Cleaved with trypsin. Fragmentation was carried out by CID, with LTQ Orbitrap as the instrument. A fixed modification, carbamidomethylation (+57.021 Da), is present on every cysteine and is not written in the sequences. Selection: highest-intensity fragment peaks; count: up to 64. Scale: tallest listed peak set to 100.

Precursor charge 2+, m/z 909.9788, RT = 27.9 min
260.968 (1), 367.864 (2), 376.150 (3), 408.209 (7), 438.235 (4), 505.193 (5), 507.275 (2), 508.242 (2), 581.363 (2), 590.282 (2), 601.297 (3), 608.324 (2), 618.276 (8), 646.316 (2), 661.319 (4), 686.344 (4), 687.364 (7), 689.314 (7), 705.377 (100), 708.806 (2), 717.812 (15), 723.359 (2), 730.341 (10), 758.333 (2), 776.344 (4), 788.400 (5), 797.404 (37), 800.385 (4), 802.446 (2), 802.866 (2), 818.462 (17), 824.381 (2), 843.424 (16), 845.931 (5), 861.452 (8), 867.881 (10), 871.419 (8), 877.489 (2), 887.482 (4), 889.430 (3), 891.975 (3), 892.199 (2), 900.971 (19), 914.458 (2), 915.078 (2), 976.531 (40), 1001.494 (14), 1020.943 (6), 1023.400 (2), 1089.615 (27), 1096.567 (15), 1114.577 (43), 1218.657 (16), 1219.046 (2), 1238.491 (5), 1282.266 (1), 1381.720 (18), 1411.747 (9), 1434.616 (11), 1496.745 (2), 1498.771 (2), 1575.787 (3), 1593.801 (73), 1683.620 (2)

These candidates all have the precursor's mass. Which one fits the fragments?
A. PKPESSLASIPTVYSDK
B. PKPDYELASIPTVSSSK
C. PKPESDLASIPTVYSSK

B. Matches (b and y ions) = 4 for A, 22 for B and 5 for C.

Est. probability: 99%
Peak assignments: {"int(PDY)": 376.15, "y(4)": 408.21, "b(4)": 438.24, "int(PDYE)": 505.19, "y(5)": 507.28, "b(5)": 601.30, "y(6)": 608.32, "int(PDYEL)": 618.28, "y(7)-H2O": 687.36, "int(PDYELA)": 689.31, "y(7)": 705.38, "b(6)": 730.34, "y(15)-H2O++": 788.40, "y(15)++": 797.40, "y(8)": 818.46, "b(7)": 843.42, "y(16)++": 861.45, "y(9)-H2O": 887.48, "precursor-H2O++": 900.97, "b(8)": 914.46, "y(10)": 976.53, "b(9)": 1001.49, "y(11)": 1089.62, "b(10)-H2O": 1096.57, "b(10)": 1114.58, "y(12)": 1218.66, "y(13)": 1381.72, "b(13)": 1411.75, "y(14)": 1496.75, "b(14)": 1498.77, "y(15)-H2O": 1575.79, "y(15)": 1593.80}